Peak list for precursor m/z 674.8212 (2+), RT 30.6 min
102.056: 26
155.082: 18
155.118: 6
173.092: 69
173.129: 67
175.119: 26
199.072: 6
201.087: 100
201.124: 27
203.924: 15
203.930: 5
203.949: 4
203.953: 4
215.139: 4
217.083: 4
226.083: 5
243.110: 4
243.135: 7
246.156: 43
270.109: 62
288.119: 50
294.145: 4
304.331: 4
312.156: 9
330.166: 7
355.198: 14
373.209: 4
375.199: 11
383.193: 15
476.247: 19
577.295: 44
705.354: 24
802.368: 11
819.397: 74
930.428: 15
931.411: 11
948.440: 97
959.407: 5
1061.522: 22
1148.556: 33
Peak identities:
201.09: b2
948.44: y8
819.40: y7
173.09: a2
173.13: internal SI-CO
270.11: b3-H2O
288.12: b3
577.30: y5
246.16: y2
1148.56: y10
201.12: internal SI
102.06: imm E
175.12: y1
705.35: y6
1061.52: y9
476.25: y4
383.19: b4-H2O
930.43: y8-H2O
802.37: y7-NH3
931.41: y8-NH3
375.20: y3
312.16: internal ESI-H2O
243.14: internal IE
330.17: internal ESI
199.07: internal ES-H2O
217.08: internal ES
243.11: internal NQ
215.14: internal IE-CO
Interpretation: AESIENQTTEAR
Estimated probability: 99%
Mods: none
Theoretical neutral mass: 1347.6266 Da
Precursor error: +0.9 ppm
Matched intensity: 91%
Backbone bonds with an ion: 10 of 11
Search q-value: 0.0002
Observed mass: 1347.628 Da

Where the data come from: Digestion: trypsin. MS instrument: Q Exactive.